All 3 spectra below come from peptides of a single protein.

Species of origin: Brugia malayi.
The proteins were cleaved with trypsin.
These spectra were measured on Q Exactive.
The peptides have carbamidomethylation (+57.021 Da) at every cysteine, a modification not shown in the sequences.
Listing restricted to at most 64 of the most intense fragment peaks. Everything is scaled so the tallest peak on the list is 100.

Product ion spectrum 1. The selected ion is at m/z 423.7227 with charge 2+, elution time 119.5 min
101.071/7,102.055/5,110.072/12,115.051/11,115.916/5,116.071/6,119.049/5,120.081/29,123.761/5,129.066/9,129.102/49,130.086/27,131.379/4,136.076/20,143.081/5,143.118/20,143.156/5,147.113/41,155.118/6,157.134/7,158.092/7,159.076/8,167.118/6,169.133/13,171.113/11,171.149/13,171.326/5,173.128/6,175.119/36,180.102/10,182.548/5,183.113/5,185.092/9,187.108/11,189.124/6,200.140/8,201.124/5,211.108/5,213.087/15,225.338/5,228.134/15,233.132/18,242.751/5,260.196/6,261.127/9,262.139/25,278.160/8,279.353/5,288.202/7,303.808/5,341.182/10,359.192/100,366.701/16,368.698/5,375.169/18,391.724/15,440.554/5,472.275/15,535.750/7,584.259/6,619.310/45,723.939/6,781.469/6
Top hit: GGIM(ox)IPDK
Est. probability: 99%
Ion assignments:
| m/z | ion |
|---|---|
| 115.051 | b2 |
| 129.102 | y1-H2O |
| 130.086 | y1-NH3 |
| 143.118 | internal GI-CO |
| 147.113 | y1 |
| 171.113 | internal GI |
| 185.092 | internal PD-CO |
| 200.140 | a3 |
| 213.087 | internal PD |
| 228.134 | b3 |
| 233.132 | internal IM(ox)-CO |
| 261.127 | internal IM(ox) |
| 262.139 | y2 |
| 341.182 | y3-H2O |
| 359.192 | y3 |
| 366.701 | y6++ |
| 375.169 | b4 |
| 391.724 | precursor-CH4SO++ |
| 472.275 | y4 |
| 619.310 | y5 |

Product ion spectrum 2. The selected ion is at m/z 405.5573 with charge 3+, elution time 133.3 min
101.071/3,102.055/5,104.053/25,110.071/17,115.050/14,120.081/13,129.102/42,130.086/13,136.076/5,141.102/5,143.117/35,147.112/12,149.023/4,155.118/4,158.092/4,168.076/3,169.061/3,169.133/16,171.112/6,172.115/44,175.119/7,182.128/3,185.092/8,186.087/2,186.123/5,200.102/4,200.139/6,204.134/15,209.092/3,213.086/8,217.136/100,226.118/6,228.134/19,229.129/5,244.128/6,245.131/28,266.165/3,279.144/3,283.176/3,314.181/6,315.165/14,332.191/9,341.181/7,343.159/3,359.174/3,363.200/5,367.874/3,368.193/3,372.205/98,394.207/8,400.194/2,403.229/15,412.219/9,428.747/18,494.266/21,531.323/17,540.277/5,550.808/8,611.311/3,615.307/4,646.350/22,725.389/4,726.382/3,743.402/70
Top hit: GGIMIPDKAQGK
Est. probability: 99%
Ion assignments:
| m/z | ion |
|---|---|
| 101.071 | Q immonium |
| 104.053 | M immonium |
| 115.050 | b2 |
| 129.102 | y1-H2O |
| 130.086 | y1-NH3 |
| 143.117 | internal GI-CO |
| 147.112 | y1 |
| 158.092 | internal QG-CO |
| 171.112 | internal GI |
| 185.092 | internal PD-CO |
| 186.087 | internal QG |
| 186.123 | y2-H2O |
| 200.102 | internal AQ |
| 200.139 | a3 |
| 204.134 | y2 |
| 213.086 | internal PD |
| 217.136 | internal IM-CO |
| 228.134 | b3 |
| 244.128 | internal DK |
| 245.131 | internal IM |
| 266.165 | y5++ |
| 314.181 | y3-H2O |
| 315.165 | y3-NH3 |
| 332.191 | y3 |
| 341.181 | internal PDK |
| 359.174 | b4 |
| 363.200 | y7-H2O++ |
| 372.205 | y7++ |
| 403.229 | y4 |
| 412.219 | internal PDKA |
| 428.747 | y8++ |
| 494.266 | y9++ |
| 531.323 | y5 |
| 540.277 | internal PDKAQ |
| 550.808 | y10++ |
| 646.350 | y6 |
| 725.389 | y7-H2O |
| 726.382 | y7-NH3 |
| 743.402 | y7 |

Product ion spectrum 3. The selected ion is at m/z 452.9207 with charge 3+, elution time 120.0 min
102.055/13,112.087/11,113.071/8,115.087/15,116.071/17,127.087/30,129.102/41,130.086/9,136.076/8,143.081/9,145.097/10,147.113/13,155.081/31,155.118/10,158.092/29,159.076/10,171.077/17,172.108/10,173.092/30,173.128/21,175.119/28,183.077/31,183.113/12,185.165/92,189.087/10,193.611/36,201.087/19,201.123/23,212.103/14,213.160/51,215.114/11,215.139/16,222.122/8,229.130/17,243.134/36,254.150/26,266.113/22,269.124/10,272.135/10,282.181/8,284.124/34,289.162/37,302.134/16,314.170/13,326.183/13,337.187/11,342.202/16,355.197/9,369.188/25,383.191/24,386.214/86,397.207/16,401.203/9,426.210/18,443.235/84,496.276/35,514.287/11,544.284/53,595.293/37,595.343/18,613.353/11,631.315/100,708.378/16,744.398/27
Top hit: VLEATVISTGPGGR
Est. probability: 99%
Ion assignments:
| m/z | ion |
|---|---|
| 102.055 | E immonium |
| 112.087 | R-NH3 immonium |
| 127.087 | internal GP-CO |
| 145.097 | internal AT-CO |
| 155.081 | internal GP |
| 158.092 | y1-NH3 |
| 159.076 | internal TG |
| 171.077 | internal ST-H2O |
| 173.092 | internal AT |
| 173.128 | internal TV-CO |
| 175.119 | y1 |
| 183.077 | internal EA-H2O |
| 183.113 | internal TV-H2O |
| 185.165 | a2 |
| 189.087 | internal ST |
| 193.611 | y4++ |
| 201.087 | internal EA |
| 201.123 | internal TV |
| 212.103 | internal GPG |
| 213.160 | b2 |
| 215.114 | y2-NH3 |
| 215.139 | internal LE-CO |
| 222.122 | y5++ |
| 243.134 | internal LE |
| 269.124 | internal GPGG |
| 272.135 | y3-NH3 |
| 284.124 | internal EAT-H2O |
| 289.162 | y3 |
| 302.134 | internal EAT |
| 314.170 | internal LEA |
| 342.202 | b3 |
| 369.188 | y4-NH3 |
| 386.214 | y4 |
| 401.203 | internal EATV |
| 426.210 | y5-NH3 |
| 443.235 | y5 |
| 496.276 | b5-H2O |
| 514.287 | b5 |
| 544.284 | y6 |
| 595.343 | b6-H2O |
| 613.353 | b6 |
| 631.315 | y7 |
| 744.398 | y8 |

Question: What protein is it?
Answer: 10 kDa heat shock protein, mitochondrial (Bm13879, A0A1I9GCQ5).

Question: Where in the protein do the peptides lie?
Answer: GGIMIPDK (84-91), GGIMIPDKAQGK (84-95), VLEATVISTGPGGR (96-109).

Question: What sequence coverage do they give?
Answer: Together they cover 26 out of 172 residues (15%).